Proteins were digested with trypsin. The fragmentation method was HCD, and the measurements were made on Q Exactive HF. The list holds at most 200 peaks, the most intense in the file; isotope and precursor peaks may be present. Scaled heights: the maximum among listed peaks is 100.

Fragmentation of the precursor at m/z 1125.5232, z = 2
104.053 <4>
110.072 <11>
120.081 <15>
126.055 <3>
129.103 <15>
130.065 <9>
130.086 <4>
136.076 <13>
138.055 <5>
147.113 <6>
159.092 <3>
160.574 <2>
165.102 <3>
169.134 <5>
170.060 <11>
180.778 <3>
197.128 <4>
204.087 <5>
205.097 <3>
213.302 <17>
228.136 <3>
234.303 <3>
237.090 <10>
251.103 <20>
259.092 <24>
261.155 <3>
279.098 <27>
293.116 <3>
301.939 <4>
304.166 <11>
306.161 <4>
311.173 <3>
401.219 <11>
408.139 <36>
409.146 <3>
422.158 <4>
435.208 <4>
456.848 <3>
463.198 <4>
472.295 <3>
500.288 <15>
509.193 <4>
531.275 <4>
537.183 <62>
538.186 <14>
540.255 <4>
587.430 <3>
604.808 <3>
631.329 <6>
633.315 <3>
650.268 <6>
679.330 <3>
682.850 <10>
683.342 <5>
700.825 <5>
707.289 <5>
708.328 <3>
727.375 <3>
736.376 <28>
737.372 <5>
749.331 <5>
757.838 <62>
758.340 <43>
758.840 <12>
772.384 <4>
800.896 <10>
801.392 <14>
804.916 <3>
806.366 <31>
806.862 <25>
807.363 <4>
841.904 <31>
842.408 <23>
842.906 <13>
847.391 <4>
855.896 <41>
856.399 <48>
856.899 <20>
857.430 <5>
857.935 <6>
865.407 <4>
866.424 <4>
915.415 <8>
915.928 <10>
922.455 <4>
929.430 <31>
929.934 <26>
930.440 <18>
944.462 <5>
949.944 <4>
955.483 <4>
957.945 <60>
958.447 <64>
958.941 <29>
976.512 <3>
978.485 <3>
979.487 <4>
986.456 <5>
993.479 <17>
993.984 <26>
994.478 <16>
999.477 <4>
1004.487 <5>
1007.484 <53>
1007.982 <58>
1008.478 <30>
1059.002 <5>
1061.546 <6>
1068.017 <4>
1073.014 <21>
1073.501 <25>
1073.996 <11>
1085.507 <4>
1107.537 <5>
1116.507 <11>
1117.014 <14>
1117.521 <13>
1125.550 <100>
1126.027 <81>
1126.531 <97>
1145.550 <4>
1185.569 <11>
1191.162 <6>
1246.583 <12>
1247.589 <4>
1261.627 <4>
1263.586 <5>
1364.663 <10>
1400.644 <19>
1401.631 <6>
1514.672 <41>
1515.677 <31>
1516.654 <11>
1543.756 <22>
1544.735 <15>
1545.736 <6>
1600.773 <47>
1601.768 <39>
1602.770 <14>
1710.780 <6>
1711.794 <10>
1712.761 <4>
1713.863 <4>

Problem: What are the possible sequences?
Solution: DYEEIGPSICRHNPVFGVMS 99%

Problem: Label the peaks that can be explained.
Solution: 104.053 is immonium M | 110.072 is immonium H | 120.081 is immonium F | 136.076 is immonium Y | 169.134 is internal PV-CO | 197.128 is internal PV | 205.097 is internal FG | 237.090 is y2 | 251.103 is a2 | 259.092 is internal EE | 279.098 is b2 | 293.116 is internal YE | 304.166 is internal VFG | 311.173 is internal NPV | 401.219 is internal PVFG | 408.139 is b3 | 409.146 is b3 13C | 422.158 is internal YEE | 435.208 is internal FGVM | 500.288 is internal PVFGV | 537.183 is b4 | 538.186 is b4 13C | 540.255 is y5 | 631.329 is internal PVFGVM | 650.268 is b5 | 700.825 is b12^2 | 707.289 is b6 | 736.376 is y7 | 749.331 is b13-NH3^2 | 757.838 is b13^2 | 758.340 is b13^2 13C | 758.840 is b13^2 13C2 | 772.384 is y14^2 | 800.896 is y15^2 | 801.392 is y15^2 13C | 806.366 is b14^2 | 806.862 is b14^2 13C | 807.363 is b14^2 13C2 | 847.391 is b15-NH3^2 | 855.896 is b15^2 | 856.399 is b15^2 13C | 856.899 is b15^2 13C2 | 857.430 is y16^2 | 857.935 is y16^2 13C | 929.430 is b16^2 | 929.934 is b16^2 13C | 930.440 is b16^2 13C2 | 957.945 is b17^2 | 958.447 is b17^2 13C | 958.941 is b17^2 13C2 | 986.456 is y18^2 | 1007.484 is b18^2 | 1007.982 is b18^2 13C | 1008.478 is b18^2 13C2 | 1059.002 is y19-H2O^2 | 1068.017 is y19^2 | 1073.014 is b19^2 | 1116.507 is precursor-H2O^2 | 1117.014 is precursor-H2O^2 13C | 1117.521 is precursor-H2O^2 13C2 | 1246.583 is y11 | 1247.589 is y11 13C | 1263.586 is b11 | 1400.644 is b12 | 1514.672 is b13 | 1515.677 is b13 13C | 1543.756 is y14 | 1600.773 is y15 | 1601.768 is y15 13C | 1602.770 is y15 13C2 | 1710.780 is b15 | 1711.794 is b15 13C | 1713.863 is y16

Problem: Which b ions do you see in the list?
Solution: b2, b3, b4, b5, b6, b11, b12, b13, b14, b15, b16, b17, b18 and b19.

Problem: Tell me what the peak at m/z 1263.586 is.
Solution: The peak at m/z 1263.586 belongs to b11, i.e. the first 11 residues (DYEEIGPSICR), charge 1+.

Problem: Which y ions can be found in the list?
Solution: y2, y5, y7, y11, y14, y15, y16, y18 and y19.